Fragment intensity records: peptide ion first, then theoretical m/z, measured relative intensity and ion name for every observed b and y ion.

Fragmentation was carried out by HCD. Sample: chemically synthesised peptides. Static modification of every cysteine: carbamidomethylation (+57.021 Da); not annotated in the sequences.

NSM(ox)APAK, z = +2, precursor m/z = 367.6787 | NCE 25
147.113:936 y1; 202.082:169 b2; 218.150:153 y2; 310.657:303 y6++; 315.203:955 y3; 386.240:999 y4; 533.275:630 y5; 620.307:934 y6

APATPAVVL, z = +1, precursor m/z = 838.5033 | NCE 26
169.097:70 b2; 231.170:8 y2; 240.134:31 b3; 330.239:26 y3; 341.182:291 b4; 401.276:3 y4; 438.235:25 b5; 498.329:999 y5
509.272:198 b6; 599.376:135 y6; 608.340:870 b7; 670.413:8 y7; 707.409:651 b8; 767.466:44 y8

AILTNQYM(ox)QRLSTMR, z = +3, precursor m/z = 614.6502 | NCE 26
175.119:58 y1; 185.128:290 b2; 298.213:107 b3; 399.260:39 b4; 601.294:180 y9++; 665.324:127 y10++; 722.345:454 y11++; 772.869:763 y12++
829.411:999 y13++

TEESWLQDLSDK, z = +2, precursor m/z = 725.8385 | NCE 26
147.113:237 y1; 231.098:999 b2; 262.140:93 y2; 349.172:235 y3; 360.140:343 b3; 447.172:163 b4; 462.256:188 y4; 577.283:274 y5
610.793:86 y10++; 675.315:77 y11++; 705.341:548 y6; 818.425:816 y7; 1004.505:399 y8; 1091.537:523 y9; 1220.579:481 y10

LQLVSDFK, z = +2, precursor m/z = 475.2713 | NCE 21
147.113:35 y1; 242.150:672 b2; 294.181:161 y2; 355.234:140 b3; 418.729:79 y7++; 454.302:40 b4; 496.240:111 y4; 595.309:196 y5
656.361:56 b6; 708.393:999 y6; 803.430:12 b7; 836.451:66 y7

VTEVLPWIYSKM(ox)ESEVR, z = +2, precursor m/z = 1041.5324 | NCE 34
175.119:116 y1; 201.123:283 b2; 274.187:180 y2; 330.166:999 b3; 429.234:513 b4; 490.262:121 y4; 629.311:84 y10++; 722.350:75 y11++
770.877:422 y12++; 981.467:158 y8; 1144.530:403 y9; 1257.614:138 y10; 1443.694:98 y11; 1540.746:650 y12; 1653.830:73 y13

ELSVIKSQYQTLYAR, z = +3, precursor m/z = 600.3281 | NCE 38
175.119:428 y1; 243.134:202 b2; 246.156:162 y2; 330.166:37 b3; 409.219:553 y3; 522.303:424 y4; 623.351:988 y5; 629.333:282 y10++
685.875:87 y11++; 735.409:73 y12++; 751.410:489 y6; 757.445:41 b7; 778.925:24 y13++; 885.504:25 b8; 914.473:408 y7; 1042.532:240 y8
1129.564:999 y9; 1257.659:230 y10; 1370.743:80 y11

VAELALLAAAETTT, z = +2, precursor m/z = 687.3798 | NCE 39
120.066:520 y1; 171.113:999 b2; 221.113:512 y2; 300.155:690 b3; 413.239:235 b4; 484.277:381 b5; 597.361:247 b6; 710.445:115 b7
781.482:124 b8

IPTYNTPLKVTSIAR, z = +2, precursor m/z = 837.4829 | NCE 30
175.119:58 y1; 211.144:61 b2; 312.192:37 b3; 446.272:12 y4; 475.255:15 b4; 492.814:29 y9++; 543.338:37 y10++; 547.320:52 y5
589.298:44 b5; 600.359:34 y11++; 646.388:74 y6; 681.891:133 y12++; 690.346:66 b6; 732.414:134 y13++; 774.483:40 y7; 780.941:999 y14++
984.620:482 y9; 1028.578:13 b9; 1085.668:115 y10; 1127.646:12 b10; 1199.711:170 y11; 1362.774:56 y12; 1463.822:129 y13; 1560.874:13 y14

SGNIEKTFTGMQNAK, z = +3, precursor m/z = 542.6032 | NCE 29
145.061:298 b2; 147.113:289 y1; 218.150:64 y2; 259.104:390 b3; 296.150:28 y5++; 315.166:49 b6++; 324.660:21 y6++; 332.193:147 y3
372.188:80 b4; 375.184:87 y7++; 460.251:288 y4; 501.230:39 b5; 563.290:278 y10++; 591.292:270 y5; 627.811:371 y11++; 648.313:999 y6
684.353:316 y12++; 730.373:192 b7; 741.375:264 y13++; 749.361:747 y7; 769.885:163 y14++; 877.441:105 b8; 896.429:238 y8; 997.477:314 y9
1125.572:72 y10